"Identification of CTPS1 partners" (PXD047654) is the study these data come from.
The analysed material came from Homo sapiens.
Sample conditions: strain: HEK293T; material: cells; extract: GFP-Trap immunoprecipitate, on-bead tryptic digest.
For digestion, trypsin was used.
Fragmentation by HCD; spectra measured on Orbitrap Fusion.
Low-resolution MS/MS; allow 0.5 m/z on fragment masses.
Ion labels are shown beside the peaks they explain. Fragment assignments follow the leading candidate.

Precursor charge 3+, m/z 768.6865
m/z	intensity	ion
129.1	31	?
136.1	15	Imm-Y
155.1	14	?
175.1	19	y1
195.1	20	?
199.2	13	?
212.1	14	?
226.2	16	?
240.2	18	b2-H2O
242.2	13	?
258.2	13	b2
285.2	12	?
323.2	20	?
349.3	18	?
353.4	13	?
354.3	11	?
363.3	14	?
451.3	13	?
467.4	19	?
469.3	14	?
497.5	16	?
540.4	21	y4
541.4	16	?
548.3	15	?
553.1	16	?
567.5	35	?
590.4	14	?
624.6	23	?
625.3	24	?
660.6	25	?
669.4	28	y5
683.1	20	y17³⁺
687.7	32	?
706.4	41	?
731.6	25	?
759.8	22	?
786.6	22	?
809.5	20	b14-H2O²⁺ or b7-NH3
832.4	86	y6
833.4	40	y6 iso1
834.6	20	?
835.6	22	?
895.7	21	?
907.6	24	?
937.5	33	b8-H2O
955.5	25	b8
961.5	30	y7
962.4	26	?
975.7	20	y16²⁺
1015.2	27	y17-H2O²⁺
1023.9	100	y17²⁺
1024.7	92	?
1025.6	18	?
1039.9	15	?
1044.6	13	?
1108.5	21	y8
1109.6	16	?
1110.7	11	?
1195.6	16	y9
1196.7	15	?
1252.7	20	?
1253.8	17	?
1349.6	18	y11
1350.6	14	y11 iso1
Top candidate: EQPPRFAQ(deam)PGSFEYEYAMR [80%] / other [20%]